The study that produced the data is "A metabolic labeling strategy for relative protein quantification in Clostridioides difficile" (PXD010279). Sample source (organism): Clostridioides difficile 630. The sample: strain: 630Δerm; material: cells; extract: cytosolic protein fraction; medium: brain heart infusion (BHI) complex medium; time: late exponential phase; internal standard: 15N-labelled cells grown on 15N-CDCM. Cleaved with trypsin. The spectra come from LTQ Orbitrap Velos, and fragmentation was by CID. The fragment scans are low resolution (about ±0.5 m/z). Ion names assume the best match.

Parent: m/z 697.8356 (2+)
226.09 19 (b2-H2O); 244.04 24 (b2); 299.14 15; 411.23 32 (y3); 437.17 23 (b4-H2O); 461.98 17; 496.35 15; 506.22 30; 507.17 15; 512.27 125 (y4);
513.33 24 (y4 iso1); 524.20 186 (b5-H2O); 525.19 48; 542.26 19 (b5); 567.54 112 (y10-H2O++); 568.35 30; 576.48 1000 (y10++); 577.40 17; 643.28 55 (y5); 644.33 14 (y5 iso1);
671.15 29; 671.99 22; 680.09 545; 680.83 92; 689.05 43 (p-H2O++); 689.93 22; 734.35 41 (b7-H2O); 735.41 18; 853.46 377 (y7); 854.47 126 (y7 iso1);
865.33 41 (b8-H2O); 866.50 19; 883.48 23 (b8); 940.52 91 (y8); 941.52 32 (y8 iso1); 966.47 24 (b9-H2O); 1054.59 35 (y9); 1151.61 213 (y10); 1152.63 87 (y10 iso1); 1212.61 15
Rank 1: ENPNSPLMTTYK
How sure: near certain
PTMs: none
Chemical formula: C60H95N15O21S
Calculated mass: 1393.6548 Da
Error: +1.3 ppm
Explained intensity: 74%
Species: Clostridioides difficile
Measured neutral mass: 1393.657 Da